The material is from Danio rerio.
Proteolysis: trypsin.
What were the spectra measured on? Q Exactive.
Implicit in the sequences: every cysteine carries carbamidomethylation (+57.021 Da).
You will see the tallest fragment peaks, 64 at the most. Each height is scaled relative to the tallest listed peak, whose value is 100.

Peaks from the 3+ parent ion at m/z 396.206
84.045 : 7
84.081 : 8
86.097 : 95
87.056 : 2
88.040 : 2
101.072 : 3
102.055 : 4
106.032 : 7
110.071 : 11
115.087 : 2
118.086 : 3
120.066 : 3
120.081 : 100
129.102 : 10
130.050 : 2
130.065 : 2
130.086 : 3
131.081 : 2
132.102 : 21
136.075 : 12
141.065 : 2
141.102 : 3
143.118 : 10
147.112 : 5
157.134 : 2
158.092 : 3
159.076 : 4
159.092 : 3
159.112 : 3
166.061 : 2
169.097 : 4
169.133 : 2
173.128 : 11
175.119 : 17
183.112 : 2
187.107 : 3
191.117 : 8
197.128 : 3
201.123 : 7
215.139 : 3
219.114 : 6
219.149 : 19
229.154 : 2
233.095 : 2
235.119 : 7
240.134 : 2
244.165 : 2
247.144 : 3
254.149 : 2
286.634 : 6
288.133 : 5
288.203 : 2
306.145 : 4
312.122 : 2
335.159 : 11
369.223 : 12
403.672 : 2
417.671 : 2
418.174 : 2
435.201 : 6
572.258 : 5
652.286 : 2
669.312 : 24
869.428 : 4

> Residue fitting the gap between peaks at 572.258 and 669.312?
Gap: 97.054 | Match: proline (P) | Residue mass: 97.053

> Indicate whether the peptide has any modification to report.
No, none.

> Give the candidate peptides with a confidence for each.
- VFASLPHMER	0.99

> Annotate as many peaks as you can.
imm. F	120.081
imm. L/I	86.097
y(5)	669.312
a(2)	219.149
y(1)	175.119
imm. H	110.071
y(5) 2+	335.159
int. SL-CO	173.128
int. FA-CO	191.117
int. SL	201.123
imm. E-H2O	84.045
int. PH	235.119
int. FA	219.114
y(4) 2+	286.634
y(3)	435.201
y(4)	572.258
int. FAS-H2O	288.133
int. FAS	306.145
imm. E	102.055
y(7)	869.428
int. AS	159.076
b(2)	247.144
y(1)-NH3	158.092
int. AS-CO	131.081
int. AS-H2O	141.065
y(5)-NH3	652.286
int. SL-H2O	183.112
y(3)-NH3	418.174

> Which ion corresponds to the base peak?
That peak, m/z 120.081, is imm. F: the immonium ion of phenylalanine.

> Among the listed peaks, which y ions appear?
y1, y3, y4, y5 and y7.

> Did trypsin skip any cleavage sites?
No site was missed.